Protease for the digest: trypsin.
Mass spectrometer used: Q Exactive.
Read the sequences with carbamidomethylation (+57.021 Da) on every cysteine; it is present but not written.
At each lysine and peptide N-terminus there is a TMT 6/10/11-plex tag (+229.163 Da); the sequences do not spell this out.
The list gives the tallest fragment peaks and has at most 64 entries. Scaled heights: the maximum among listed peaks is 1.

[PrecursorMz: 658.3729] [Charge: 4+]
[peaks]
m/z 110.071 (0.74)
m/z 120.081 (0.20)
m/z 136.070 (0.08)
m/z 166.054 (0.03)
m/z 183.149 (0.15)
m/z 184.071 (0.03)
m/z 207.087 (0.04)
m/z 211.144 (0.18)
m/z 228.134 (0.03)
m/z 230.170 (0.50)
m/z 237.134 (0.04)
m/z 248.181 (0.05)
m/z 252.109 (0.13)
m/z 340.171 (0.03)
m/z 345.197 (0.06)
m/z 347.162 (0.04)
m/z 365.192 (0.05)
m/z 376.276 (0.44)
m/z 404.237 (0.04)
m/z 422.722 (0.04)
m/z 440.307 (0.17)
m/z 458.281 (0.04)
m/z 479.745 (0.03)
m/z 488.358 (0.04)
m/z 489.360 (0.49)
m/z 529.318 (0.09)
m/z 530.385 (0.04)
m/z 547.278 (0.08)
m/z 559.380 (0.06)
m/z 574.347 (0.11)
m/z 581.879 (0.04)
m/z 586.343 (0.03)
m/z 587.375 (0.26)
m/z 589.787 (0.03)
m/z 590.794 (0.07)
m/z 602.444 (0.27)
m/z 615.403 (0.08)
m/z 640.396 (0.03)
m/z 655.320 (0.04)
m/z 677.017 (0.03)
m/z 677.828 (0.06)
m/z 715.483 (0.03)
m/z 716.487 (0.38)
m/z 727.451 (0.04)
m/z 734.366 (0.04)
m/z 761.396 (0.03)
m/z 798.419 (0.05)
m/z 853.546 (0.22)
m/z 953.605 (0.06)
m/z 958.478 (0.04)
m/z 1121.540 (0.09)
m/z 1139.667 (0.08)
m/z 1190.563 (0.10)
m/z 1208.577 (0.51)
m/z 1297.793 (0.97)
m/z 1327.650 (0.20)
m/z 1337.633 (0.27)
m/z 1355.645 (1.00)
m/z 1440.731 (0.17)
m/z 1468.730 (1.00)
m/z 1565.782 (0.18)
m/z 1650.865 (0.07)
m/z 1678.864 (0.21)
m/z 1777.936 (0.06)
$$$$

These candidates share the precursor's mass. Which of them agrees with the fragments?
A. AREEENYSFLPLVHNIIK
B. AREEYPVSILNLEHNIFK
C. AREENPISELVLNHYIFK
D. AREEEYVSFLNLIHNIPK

The answer is A.

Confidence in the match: almost certain
Matched peaks: 110.071: Imm-H | 120.081: Imm-F | 183.149: internal LP-CO | 211.144: internal LP | 228.134: internal NI | 230.170: intact tag | 237.134: internal VH | 252.109: internal HN | 365.192: internal HNI | 376.276: y1 | 422.722: b5^2+ | 479.745: b6^2+ | 489.360: y2 | 581.879: y8^2+ | 602.444: y3 | 677.017: b15^3+ | 716.487: y4 | 853.546: y5 | 958.478: b6 | 1121.540: b7 | 1190.563: b8-H2O | 1208.577: b8 | 1327.650: a9 | 1337.633: b9-H2O | 1355.645: b9 | 1440.731: a10 | 1468.730: b10 | 1565.782: b11 | 1650.865: a12 | 1678.864: b12 | 1777.936: b13